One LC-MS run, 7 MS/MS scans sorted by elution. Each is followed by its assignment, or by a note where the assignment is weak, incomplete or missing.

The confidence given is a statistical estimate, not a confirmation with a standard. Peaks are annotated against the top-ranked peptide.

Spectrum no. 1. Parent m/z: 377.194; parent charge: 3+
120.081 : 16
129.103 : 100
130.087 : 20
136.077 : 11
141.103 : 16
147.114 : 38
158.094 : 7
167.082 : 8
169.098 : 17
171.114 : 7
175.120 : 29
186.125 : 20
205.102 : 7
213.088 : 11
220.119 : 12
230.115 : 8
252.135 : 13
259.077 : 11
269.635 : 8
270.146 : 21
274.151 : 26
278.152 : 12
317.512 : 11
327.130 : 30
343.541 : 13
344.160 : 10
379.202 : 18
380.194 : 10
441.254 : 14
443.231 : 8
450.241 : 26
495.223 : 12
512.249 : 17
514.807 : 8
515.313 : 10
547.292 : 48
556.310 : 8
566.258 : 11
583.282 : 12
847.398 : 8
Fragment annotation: y1-18 (129.103), y1-17 (130.087), y1 (147.114), b2-17 (169.098), b2 (186.125), internal PN[Deamidated] (213.088), internal PAT-18 (252.135), internal PAT (270.146), y5(2+) (274.151), y2 (278.152), internal PN[Deamidated]N (327.130), y3 (379.202), b4-18 (380.194), y4 (450.241), b5-17 (495.223), b5 (512.249), y5 (547.292), b6-17 (566.258), b6 (583.282), y8 (847.398)
Assignment: GKPN[Deamidated]NAPATMK (moderate) / GKPNN[Deamidated]APATMK (very weak)

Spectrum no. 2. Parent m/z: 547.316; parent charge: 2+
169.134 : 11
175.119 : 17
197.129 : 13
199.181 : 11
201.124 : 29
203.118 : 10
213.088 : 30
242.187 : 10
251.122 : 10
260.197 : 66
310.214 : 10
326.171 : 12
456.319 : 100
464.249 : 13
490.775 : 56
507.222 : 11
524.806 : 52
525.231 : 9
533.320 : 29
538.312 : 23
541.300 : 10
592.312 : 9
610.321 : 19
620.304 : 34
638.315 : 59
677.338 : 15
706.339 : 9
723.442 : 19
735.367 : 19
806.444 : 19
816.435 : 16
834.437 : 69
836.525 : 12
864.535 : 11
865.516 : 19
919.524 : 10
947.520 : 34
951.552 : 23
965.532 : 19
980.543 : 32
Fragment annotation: internal PV-28 (169.134), internal PV (197.129), internal LS (201.124), internal PD (213.088), y2-18 (242.187), y2 (260.197), internal PVL (310.214), internal PDL (326.171), y4 (456.319), p-18(2+) (538.312), b5 (541.300), a6 (610.321), b6-18 (620.304), b6 (638.315), b7 (735.367), a8 (806.444), b8 (834.437), a9 (919.524), b9 (947.520), y9 (965.532)
Assignment: KPDLSD[Dehydrated]PVLK (moderate) / KPD[Dehydrated]LSDPVLK (very weak)

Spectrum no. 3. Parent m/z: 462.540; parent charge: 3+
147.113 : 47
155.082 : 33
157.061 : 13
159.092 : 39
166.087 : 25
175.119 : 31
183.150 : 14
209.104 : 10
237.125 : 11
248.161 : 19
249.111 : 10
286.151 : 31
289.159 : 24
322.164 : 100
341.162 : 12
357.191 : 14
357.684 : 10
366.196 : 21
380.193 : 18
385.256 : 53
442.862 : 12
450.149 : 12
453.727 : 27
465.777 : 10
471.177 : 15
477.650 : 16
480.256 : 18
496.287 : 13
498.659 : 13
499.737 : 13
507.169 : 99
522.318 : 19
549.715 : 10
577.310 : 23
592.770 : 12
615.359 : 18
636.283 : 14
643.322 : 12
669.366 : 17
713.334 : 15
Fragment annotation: y1 (147.113), y8(2+) (499.737), y10(2+) (592.770), y11(2+) (636.283)
Assignment: NSADC[Carbamidomethyl]VNVDLLK and a calcium ion in place of two protons (+37.947 Da), position not fixed by the fragments (weak)

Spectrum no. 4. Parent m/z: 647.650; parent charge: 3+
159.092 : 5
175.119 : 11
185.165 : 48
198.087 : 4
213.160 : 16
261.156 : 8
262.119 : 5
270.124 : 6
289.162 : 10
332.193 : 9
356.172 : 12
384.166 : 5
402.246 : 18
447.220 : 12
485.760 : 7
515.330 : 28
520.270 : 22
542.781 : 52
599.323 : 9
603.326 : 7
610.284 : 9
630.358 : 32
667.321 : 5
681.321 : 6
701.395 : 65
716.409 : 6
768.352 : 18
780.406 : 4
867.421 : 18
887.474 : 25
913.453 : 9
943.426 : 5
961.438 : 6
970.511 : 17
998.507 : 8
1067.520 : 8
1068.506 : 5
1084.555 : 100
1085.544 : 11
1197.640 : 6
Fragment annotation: y2 (261.156), y3 (332.193), y4 (447.220), y5 (610.284), y6 (681.321), y7 (768.352), y8 (867.421), b10-18 (943.426), b10 (961.438)
Assignment: EAAANTAFNAIVSAYN[Deamidated]ANK (strong)

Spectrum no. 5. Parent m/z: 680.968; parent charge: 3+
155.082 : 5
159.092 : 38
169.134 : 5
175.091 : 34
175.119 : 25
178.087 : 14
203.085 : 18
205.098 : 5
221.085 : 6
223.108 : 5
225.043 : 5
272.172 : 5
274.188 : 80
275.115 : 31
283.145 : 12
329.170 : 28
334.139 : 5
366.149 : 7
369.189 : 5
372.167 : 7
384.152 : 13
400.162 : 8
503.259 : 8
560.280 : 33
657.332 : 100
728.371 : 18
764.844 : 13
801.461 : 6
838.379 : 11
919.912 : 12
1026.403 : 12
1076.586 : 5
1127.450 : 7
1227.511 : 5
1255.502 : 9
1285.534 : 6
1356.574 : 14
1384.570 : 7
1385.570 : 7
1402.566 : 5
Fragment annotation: internal PG (155.082), immonium W (159.092), a2 (175.091), y1 (175.119), b2 (203.085), internal FG (205.098), y2 (274.188), y7(2+) (329.170), b3 (366.149), internal PGGGD (384.152), y5 (503.259), y6 (560.280), y7 (657.332), y8 (728.371), y15(2+) (764.844), y16(2+) (838.379), y17(2+) (919.912), b9 (1026.403), b10 (1127.450), a12 (1356.574), b12 (1384.570), b12 M+1 (1385.570)
Assignment: AMYFGGVYDTWAPGGGDVR with a sodium ion in place of a proton (+21.982 Da); the site is not settled (strong)

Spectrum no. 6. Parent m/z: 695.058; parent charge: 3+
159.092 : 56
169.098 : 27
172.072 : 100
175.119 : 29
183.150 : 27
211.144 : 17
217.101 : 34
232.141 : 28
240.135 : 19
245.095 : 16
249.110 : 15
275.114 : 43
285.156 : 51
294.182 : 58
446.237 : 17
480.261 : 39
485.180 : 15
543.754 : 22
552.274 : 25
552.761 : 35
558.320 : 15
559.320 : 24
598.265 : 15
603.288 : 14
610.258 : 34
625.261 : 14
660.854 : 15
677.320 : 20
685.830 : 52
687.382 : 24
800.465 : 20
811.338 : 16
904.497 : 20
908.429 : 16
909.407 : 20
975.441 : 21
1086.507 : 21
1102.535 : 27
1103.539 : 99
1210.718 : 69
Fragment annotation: y1 (175.119), a2 (217.101), y2 (232.141), b2 (245.095), y4 (446.237), y5 (559.320), y6 (687.382), y7 (800.465), y11 (1210.718)
Assignment: [Acetyl]-AMATGVTAKPVTILQIVDGR (weak)

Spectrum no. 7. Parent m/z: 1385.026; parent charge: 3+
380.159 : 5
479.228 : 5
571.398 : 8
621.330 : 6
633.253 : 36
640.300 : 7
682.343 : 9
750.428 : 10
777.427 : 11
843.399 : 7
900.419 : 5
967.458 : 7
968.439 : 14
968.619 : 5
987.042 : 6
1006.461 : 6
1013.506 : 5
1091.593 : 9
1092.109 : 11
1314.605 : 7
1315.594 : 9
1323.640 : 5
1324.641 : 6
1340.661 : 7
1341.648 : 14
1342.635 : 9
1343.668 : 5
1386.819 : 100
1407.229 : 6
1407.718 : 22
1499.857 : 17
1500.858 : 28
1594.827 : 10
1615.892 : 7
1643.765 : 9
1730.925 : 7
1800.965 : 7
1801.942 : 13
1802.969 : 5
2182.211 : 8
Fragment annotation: b6-17 (479.228), y13(2+) (750.428), b11 (967.458), y8 (968.619), b14-17 (1323.640), b14-17 M+1 (1324.641), b14 (1340.661), y26(2+) (1407.229), y13 (1499.857), y13 M+1 (1500.858), y16 (1800.965)
Assignment: VNGGPAGEGLDPLYPGESFDPLGLADDPDTFAE[Dehydrated]LKVKEIK (very weak) / VNGGPAGEGLDPLYPGESFDPLGLADDPDTFAELKVKE[Dehydrated]IK (very weak)

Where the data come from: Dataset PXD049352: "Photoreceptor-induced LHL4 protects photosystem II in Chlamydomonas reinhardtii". organism=Chlamydomonas reinhardtii. Mildly lysed cells crosslinked with DMTMM, thylakoids purified and separated by BN-PAGE; LHL4 bands excised, re-crosslinked, in-gel digested; 180 min LC gradient, Orbitrap Exploris 480, stepped HCD, charge 3-8. Proteins were cut into peptides with trypsin. Instrument: Orbitrap Exploris 480.